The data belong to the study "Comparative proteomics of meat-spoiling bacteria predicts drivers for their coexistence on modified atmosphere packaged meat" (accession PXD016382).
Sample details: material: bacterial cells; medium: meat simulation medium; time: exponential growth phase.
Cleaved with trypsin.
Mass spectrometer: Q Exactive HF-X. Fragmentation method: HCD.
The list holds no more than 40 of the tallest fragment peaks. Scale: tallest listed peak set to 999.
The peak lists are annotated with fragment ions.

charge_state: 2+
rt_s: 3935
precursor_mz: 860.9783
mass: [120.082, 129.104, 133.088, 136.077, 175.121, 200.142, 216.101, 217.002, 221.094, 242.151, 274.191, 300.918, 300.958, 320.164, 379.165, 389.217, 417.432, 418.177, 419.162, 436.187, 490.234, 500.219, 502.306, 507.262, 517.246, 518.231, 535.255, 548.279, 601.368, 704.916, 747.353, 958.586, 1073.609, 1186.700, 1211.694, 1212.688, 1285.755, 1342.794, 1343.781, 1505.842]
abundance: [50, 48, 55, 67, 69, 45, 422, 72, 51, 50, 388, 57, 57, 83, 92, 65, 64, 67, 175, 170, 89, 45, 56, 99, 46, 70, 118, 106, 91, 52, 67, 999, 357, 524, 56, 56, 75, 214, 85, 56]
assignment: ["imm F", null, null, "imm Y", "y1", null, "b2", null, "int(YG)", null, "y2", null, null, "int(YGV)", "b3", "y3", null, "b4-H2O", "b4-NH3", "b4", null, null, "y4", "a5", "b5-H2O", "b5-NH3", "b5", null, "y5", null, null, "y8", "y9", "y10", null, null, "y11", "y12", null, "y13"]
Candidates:
- TNYGVLDPFIVIDVR | 99%
Elemental formula: C80H125N19O23; Monoisotopic mass: 1719.9196 Da; Matched intensity: 81%; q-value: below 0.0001; Taxon: Leuconostoc gasicomitatum; Neutral mass: 1719.942 Da